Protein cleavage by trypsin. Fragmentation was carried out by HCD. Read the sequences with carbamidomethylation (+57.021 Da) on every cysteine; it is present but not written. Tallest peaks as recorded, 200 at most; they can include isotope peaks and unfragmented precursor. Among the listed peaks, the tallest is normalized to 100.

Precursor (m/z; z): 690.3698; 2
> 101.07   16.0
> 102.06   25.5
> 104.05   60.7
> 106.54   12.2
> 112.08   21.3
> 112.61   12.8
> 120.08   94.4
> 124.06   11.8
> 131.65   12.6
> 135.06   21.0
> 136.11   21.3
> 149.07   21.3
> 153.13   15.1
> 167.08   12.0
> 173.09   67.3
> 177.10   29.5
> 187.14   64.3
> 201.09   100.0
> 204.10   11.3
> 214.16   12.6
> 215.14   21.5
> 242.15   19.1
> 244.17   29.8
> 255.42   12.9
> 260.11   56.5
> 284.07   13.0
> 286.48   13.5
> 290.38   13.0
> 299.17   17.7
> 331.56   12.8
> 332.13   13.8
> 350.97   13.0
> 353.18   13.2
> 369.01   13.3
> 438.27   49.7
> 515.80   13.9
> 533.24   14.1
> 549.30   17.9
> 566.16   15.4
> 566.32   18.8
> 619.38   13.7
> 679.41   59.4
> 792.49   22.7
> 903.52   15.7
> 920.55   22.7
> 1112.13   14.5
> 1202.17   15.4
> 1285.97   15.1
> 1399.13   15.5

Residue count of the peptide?
Length: 12 residues.

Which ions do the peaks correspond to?
* 153.13 = y(1)
* 438.27 = y(4)
* 566.32 = y(5)
* 679.41 = y(6)
* 792.49 = y(7)
* 920.55 = y(8)
* 201.09 = b(2)
* 332.13 = b(3)
* 136.11 = y(1)-NH3
* 549.30 = y(5)-NH3
* 903.52 = y(8)-NH3
* 515.80 = y(9)-H2O 2+
* 173.09 = a(2)
* 214.16 = QI-CO internal
* 242.15 = QI internal
* 260.11 = MQ internal
* 299.17 = LQG internal
* 101.07 = imm Q
* 102.06 = imm E
* 104.05 = imm M

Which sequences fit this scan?
AEMQQILQGLDK(+6) - confident

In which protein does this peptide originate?
Argininosuccinate lyase (Asl, Q91YI0), residues 58 to 69.

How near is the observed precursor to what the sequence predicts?
The calculated value is m/z 690.3684, and the resulting error is +2.1 ppm.

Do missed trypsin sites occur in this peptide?
Zero.

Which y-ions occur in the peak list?
y1, y4, y5, y6, y7 and y8.